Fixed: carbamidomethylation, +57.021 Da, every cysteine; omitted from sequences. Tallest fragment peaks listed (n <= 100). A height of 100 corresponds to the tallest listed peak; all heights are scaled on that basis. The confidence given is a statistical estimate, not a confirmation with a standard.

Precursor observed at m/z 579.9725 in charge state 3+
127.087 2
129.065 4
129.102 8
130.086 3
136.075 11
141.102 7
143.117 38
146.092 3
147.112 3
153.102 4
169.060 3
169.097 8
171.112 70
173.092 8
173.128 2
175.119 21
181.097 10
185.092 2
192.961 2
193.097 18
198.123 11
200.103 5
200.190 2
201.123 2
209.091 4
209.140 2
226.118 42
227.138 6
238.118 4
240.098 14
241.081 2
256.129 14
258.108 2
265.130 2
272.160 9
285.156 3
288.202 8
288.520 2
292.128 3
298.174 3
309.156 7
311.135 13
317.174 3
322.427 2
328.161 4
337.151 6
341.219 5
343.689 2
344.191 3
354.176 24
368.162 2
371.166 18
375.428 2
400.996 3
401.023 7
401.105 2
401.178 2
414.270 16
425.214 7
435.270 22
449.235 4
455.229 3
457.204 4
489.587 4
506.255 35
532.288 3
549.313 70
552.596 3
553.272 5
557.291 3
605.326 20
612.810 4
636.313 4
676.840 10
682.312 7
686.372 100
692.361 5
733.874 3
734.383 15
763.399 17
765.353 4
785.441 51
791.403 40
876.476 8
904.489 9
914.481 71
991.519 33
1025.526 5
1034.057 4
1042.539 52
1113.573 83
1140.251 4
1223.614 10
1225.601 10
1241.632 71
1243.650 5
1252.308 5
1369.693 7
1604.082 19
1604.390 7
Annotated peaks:
a2: 143.117
b2-H2O: 153.102
b2: 171.112
int. AT: 173.092
y1: 175.119
int. PQ-CO: 198.123
int. QA: 200.103
int. PQ: 226.118
int. QE-H2O: 240.098
int. QE: 258.108
b3: 272.160
y2: 288.202
int. QQA: 328.161
y5^2: 343.689
int. PQQ: 354.176
int. PQQA: 425.214
y3: 435.270
y7-NH3^2: 449.235
int. QAQE: 457.204
y12^3: 489.587
y4-NH3: 532.288
y4: 549.313
int. PQQAQ: 553.272
y9^2: 557.291
y10-NH3^2: 612.810
y11-NH3^2: 676.840
int. PQQAQE: 682.312
y5: 686.372
y12^2: 733.874
y6: 785.441
y7: 914.481
y8: 1042.539
y9: 1113.573
y10-H2O: 1223.614
y10: 1241.632
y11: 1369.693
Proposed sequence: VATPQQAQEVHNFLR
Reliability: very high
Not ruled out: none close
Formula: C76H120N24O23
Theoretical neutral mass: 1736.8958 Da
Mass error: -0.1 ppm
Bond coverage: 13 of 14
Further peaks fit a co-eluting peptide: GQVLAYDPVAK/2 at m/z 580.82, with y1 147.112, b3 285.156, y4 414.270, y6 692.361, y7 763.399, y8 876.476

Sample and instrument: The origin of the sample is Schistosoma mansoni. Conditions of this sample: material: esophageal fragment of adult worm; time: adult, 45 days after mouse infection. Digestion enzyme: trypsin. MS/MS acquired on Q Exactive HF.